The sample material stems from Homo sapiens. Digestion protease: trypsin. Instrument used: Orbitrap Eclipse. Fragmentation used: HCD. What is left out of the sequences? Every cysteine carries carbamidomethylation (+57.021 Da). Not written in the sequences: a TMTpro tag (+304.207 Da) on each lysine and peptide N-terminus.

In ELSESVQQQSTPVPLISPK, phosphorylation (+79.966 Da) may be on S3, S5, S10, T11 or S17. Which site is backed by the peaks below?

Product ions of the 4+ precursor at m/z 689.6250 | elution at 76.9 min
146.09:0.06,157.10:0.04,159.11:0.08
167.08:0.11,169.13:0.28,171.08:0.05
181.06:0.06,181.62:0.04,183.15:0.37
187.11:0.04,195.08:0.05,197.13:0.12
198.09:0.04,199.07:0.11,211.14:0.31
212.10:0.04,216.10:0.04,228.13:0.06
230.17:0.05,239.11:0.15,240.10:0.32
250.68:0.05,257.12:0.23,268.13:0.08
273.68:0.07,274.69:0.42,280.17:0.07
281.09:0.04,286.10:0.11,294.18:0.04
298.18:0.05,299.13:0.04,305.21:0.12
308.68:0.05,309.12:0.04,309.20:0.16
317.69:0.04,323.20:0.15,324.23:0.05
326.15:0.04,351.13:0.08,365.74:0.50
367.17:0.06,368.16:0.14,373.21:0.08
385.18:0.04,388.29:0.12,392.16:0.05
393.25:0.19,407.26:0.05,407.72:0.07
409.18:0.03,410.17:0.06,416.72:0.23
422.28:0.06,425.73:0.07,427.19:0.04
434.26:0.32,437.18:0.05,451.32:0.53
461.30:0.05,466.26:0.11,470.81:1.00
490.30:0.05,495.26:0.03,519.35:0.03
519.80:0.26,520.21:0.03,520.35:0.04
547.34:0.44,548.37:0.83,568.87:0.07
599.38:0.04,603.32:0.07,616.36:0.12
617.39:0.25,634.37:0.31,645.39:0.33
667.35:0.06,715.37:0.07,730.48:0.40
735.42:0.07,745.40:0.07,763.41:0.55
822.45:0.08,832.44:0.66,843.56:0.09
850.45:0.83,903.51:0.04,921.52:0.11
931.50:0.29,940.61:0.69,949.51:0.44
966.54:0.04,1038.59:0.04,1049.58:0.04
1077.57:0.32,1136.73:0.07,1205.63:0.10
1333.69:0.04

The modification resides on S17; written in full, ELSESVQQQSTPVPLIS(ph)PK. Fits S17, not T11: y6(2+) at 519.80, y3 at 715.37 and y6 at 1038.59. There is a fit between y6(2+) at 519.80, y3 at 715.37 and y6 at 1038.59 and S17, and none between y6(2+) at 519.80, y3 at 715.37 and y6 at 1038.59 and S10. Agreement with b5 at 850.45, b6 at 949.51 and b7 at 1077.57 is found for S17 but not for S5.

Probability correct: 0.99
Matched peaks:
- int. SV-28, 159.11
- int. PV-28, 169.13
- int. PL-28, 183.15
- int. SV, 187.11
- int. PV, 197.13
- int. QS-18, 198.09
- int. PL, 211.14
- int. QS, 216.10
- int. VQ, 228.13
- int. QQ, 257.12
- y2(2+), 274.69
- int. TPV-18, 280.17
- int. IS(ph), 281.09
- int. PVP, 294.18
- int. TPV, 298.18
- tag ion, 305.21
- y3-98(2+), 309.20
- int. PLI, 324.23
- y4-98(2+), 365.74
- int. QQQ, 385.18
- int. PVPL, 407.26
- y5-98(2+), 422.28
- b1, 434.26
- y1, 451.32
- y6-98(2+), 470.81
- a2, 519.35
- y6(2+), 519.80
- y7-98(2+), 520.35
- b2, 547.34
- y2, 548.37
- y8-98(2+), 568.87
- b3-18, 616.36
- y3-98, 617.39
- b3, 634.37
- y3, 715.37
- y4-98, 730.48
- a4, 735.42
- b4-18, 745.40
- b4, 763.41
- a5, 822.45
- b5-18, 832.44
- y5-98, 843.56
- b5, 850.45
- a6, 921.52
- b6-18, 931.50
- y6-98, 940.61
- b6, 949.51
- y6, 1038.59
- a7, 1049.58
- b7, 1077.57
- y8-98, 1136.73
- b8, 1205.63
- b9, 1333.69